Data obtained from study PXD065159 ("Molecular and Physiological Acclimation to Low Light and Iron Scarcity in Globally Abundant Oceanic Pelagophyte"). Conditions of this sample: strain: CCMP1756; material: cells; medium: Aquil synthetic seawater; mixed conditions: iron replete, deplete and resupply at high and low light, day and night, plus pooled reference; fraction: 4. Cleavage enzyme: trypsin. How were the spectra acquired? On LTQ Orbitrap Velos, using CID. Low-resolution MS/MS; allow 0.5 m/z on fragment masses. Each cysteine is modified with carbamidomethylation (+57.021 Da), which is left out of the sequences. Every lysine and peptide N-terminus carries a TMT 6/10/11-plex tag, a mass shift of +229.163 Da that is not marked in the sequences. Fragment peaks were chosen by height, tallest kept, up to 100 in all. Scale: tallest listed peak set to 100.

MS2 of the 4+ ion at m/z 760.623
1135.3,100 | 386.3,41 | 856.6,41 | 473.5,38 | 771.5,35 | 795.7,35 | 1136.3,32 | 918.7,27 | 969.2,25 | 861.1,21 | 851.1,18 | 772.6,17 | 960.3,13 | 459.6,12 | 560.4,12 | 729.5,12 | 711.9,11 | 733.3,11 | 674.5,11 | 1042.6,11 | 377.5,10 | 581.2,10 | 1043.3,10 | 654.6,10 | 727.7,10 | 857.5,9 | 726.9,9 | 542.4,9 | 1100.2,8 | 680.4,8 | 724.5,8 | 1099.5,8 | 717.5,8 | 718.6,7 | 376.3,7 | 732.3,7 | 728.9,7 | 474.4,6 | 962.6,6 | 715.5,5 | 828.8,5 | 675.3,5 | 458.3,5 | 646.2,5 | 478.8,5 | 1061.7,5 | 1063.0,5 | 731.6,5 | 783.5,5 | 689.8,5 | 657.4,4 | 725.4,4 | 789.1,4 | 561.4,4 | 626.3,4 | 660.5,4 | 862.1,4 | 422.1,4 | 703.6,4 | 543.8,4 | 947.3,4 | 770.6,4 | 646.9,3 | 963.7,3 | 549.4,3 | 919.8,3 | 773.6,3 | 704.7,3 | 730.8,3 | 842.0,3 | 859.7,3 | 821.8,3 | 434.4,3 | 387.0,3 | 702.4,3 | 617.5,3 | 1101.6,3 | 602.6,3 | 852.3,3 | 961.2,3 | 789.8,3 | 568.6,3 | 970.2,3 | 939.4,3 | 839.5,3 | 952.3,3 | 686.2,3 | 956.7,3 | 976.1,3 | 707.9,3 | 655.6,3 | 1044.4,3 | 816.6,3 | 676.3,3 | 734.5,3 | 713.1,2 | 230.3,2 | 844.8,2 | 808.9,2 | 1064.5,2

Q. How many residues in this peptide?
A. Residue count: 24.

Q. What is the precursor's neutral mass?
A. 3038.463 Da, i.e. (m/z − 1.00728) × 4.

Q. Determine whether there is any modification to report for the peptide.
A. No.

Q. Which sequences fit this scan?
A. IDGSTSGDDRDLQMDTFNAPNSPK [0.99]

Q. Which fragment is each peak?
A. 376.3 y1; 386.3 y5++; 458.3 b2; 473.5 y2; 474.4 y2 iso1; 542.4 y3-H2O; 560.4 y3; 561.4 y3 iso1; 674.5 y4; 675.3 y4 iso1; 703.6 b5; 771.5 y5; 772.6 y5 iso1; 795.7 b13++; 861.1 b14++; 918.7 b15++; 956.7 y7; 962.6 b8; 963.7 b8 iso1; 969.2 b16++; 1042.6 b17++; 1135.3 b19++